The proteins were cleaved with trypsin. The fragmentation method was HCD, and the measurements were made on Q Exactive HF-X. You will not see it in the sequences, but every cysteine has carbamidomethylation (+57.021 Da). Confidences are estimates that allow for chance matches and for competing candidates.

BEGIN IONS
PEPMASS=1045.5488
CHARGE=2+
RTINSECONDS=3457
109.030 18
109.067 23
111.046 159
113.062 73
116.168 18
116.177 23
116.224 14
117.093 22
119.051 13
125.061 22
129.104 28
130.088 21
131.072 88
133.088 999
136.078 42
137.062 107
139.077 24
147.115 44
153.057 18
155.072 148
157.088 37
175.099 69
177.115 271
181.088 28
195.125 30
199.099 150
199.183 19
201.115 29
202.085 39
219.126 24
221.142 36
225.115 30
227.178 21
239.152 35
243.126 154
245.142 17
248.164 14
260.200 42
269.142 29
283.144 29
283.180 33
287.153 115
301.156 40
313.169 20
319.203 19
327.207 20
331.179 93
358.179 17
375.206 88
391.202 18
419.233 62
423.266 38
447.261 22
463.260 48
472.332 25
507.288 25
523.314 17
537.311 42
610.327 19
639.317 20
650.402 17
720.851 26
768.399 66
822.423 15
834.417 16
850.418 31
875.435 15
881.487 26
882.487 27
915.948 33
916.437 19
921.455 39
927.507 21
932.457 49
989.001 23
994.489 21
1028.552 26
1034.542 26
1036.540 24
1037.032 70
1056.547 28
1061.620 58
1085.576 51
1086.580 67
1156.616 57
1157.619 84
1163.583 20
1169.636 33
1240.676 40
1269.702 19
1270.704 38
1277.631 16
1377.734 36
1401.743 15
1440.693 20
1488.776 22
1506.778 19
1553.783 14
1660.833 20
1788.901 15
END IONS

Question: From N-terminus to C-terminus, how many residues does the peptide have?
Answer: The peptide is 17 residues long.

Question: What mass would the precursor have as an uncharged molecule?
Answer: M = (m/z − 1.00728) × 2 = 2089.083 Da.

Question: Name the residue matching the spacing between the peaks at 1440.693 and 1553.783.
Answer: The gap is 113.090, which matches leucine or isoleucine (L/I), residue mass 113.084.

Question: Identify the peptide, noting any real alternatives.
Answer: {"ILNNEEHALENYLNYLK": "99%"}

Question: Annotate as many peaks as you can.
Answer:
- 129.10: y_1-H2O
- 130.09: y_1-NH3
- 136.08: immonium Y
- 147.12: y_1
- 199.18: a_2
- 227.18: b_2
- 260.20: y_2
- 423.27: y_3
- 537.31: y_4
- 639.32: b_11^2
- 720.85: b_12^2
- 822.42: a_7
- 834.42: b_14^2
- 850.42: b_7
- 875.44: y_14^2
- 915.95: b_15^2
- 921.46: b_8
- 927.51: y_7
- 932.46: y_15^2
- 989.00: y_16^2
- 1034.54: b_9
- 1036.54: p-H2O^2
- 1037.03: p-NH3^2
- 1056.55: y_8
- 1163.58: b_10
- 1169.64: y_9
- 1240.68: y_10
- 1277.63: b_11
- 1377.73: y_11
- 1440.69: b_12
- 1488.78: y_12-H2O
- 1506.78: y_12
- 1553.78: b_13

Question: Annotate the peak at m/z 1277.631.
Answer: The identity of the m/z 1277.631 peak is b_11: the first 11 residues (ILNNEEHALEN), charge 1+.